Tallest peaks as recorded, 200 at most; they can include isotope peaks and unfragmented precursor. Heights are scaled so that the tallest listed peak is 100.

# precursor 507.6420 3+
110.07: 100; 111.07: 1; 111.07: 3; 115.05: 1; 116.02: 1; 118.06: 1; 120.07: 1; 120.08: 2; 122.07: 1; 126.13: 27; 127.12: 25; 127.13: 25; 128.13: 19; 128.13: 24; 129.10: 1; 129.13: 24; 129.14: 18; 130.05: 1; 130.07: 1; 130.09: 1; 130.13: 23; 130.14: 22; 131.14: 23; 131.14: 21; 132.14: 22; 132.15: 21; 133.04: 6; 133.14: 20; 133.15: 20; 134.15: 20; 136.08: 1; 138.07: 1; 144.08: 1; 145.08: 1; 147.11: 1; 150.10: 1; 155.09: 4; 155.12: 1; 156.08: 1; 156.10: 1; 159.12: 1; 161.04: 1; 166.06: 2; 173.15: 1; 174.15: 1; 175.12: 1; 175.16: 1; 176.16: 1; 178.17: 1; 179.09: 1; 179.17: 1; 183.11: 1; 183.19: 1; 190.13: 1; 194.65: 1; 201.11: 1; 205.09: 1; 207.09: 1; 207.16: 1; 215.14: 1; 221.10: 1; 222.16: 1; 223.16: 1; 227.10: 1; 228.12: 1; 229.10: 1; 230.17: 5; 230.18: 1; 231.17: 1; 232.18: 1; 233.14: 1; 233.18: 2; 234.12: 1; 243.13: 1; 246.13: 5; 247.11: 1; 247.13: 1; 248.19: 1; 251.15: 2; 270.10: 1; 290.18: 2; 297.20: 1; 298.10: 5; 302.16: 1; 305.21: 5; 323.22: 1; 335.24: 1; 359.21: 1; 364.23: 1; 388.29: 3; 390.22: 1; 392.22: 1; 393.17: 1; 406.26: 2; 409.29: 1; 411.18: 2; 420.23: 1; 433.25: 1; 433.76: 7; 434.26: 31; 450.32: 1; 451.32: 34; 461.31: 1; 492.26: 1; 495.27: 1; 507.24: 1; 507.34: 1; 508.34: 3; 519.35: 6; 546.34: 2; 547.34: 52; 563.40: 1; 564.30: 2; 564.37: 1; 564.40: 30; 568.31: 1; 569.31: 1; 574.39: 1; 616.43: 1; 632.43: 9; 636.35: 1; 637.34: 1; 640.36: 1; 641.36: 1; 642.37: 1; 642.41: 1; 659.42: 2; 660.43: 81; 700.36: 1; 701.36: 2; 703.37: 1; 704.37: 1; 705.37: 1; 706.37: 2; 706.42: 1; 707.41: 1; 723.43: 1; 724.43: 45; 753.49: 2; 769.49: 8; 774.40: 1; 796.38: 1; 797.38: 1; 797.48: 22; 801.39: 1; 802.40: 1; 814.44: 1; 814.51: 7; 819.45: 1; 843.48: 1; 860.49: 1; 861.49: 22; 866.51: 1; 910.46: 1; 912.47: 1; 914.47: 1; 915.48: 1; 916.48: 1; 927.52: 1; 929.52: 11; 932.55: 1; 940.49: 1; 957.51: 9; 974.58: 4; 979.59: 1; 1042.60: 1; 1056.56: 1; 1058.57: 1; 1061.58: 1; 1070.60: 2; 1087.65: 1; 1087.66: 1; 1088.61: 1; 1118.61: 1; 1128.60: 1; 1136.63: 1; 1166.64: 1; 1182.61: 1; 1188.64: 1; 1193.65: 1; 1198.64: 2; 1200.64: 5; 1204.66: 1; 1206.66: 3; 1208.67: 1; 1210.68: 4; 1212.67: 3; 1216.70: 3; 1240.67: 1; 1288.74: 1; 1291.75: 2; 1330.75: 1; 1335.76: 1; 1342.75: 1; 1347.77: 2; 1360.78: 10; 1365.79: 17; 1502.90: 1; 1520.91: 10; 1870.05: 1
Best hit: (+304.21)-EILHC(+57.02)LK(+304.21)
Probability: 99%
Not ruled out: none
PTMs: a TMTpro tag on the N-terminus, carbamidomethylation on C5 and a TMTpro tag on K7 | Molecular formula: C56[13C]14H119N13[15N]4O17S | Monoisotopic mass: 1519.9042 Da | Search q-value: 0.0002 | From protein: tRNA (cytosine(34)-C(5))-methyltransferase (Nsun2, D4A3S8) | Residues: 114-120 | Organism: Rattus norvegicus | Order taken from the database: none
Peak labels: Imm-H at 110.07; Imm-H iso1 at 111.07; reporter at 126.13; reporter at 127.12; reporter at 127.13; reporter at 128.13; reporter at 128.13; reporter at 129.13; reporter at 129.14; reporter at 130.13; reporter at 130.14; reporter at 131.14; reporter at 131.14; reporter at 132.14; reporter at 132.15; Imm-C(cam) at 133.04; reporter at 133.14; reporter at 133.15; reporter at 134.15; LH-CO internal at 223.16; LH internal at 251.15; HC(+57.02)-CO internal at 270.10; HC(+57.02) internal at 298.10; whole tag at 305.21; ILH internal at 364.23; a1+ at 406.26; LHC(+57.02) internal at 411.18; b1+ at 434.26; y1+ at 451.32; a2+ at 519.35; b2+ at 547.34; y2+ at 564.40; a3+ at 632.43; b3-H2O+ at 642.41; b3+ at 660.43; y3-H2O+ at 706.42; y3-NH3+ at 707.41; y3+ at 724.43; a4+ at 769.49; b4+ at 797.48; y4-H2O+ at 843.48; y4+ at 861.49; a5+ at 929.52; b5+ at 957.51; y5+ at 974.58; a6+ at 1042.60; b6+ at 1070.60; y6+ at 1087.66; parent+ at 1520.91

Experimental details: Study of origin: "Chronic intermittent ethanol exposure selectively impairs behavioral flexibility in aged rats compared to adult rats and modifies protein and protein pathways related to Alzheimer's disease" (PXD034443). Species: Rattus norvegicus. The sample: material: hippocampus; time: young adult (8 weeks old at start); tmt mix: ethanol gavage and water gavage rats; fraction: 10. The digesting enzyme was trypsin. Instrument used: Q Exactive HF.